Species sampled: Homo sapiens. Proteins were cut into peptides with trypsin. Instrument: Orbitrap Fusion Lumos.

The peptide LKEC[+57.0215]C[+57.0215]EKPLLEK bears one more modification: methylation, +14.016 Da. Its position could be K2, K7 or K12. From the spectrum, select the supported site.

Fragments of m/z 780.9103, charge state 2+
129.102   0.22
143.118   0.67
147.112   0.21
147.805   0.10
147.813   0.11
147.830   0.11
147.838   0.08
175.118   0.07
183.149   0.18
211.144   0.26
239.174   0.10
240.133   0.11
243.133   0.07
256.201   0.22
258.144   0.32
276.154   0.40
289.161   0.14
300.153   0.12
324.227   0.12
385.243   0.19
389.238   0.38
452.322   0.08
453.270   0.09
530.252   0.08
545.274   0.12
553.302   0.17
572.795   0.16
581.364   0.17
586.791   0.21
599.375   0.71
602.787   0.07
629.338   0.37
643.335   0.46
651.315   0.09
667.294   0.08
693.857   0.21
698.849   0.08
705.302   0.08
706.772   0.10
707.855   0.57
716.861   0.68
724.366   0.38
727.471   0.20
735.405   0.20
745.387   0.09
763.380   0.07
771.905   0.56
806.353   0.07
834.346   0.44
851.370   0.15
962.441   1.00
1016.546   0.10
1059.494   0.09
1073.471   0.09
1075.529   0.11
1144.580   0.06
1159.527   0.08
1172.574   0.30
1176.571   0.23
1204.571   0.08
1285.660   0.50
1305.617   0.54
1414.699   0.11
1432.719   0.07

With the modification on K2 there is a fit to b6 at 834.346, y9 at 1176.571 and y10 at 1305.617; with it on K7 there is not. ion(s): y5 at 599.375, b11²⁺ at 707.855 and b7 at 962.441 | fits: K2 | does not fit: K12. The site turns out to be K2: LK[+14.0157]EC[+57.0215]C[+57.0215]EKPLLEK.

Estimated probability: 0.90
Identified fragments: 129.102 y1-H2O, 147.112 y1, 183.149 int. PL-CO, 211.144 int. PL, 239.174 b2-NH3, 243.133 int. LE, 256.201 b2, 258.144 y2-H2O, 276.154 y2, 324.227 int. PLL, 385.243 b3, 389.238 y3, 452.322 int. KPLL, 453.270 int. PLLE, 530.252 b8²⁺, 545.274 b4, 581.364 y5-H2O, 586.791 b9²⁺, 599.375 y5, 643.335 b10²⁺, 698.849 b11-H2O²⁺, 705.302 b5, 707.855 b11²⁺, 724.366 y11²⁺, 727.471 y6, 771.905 parent-H2O²⁺, 806.353 a6, 834.346 b6, 962.441 b7, 1016.546 y8, 1059.494 b8, 1144.580 a9, 1172.574 b9, 1176.571 y9, 1285.660 b10, 1305.617 y10, 1414.699 b11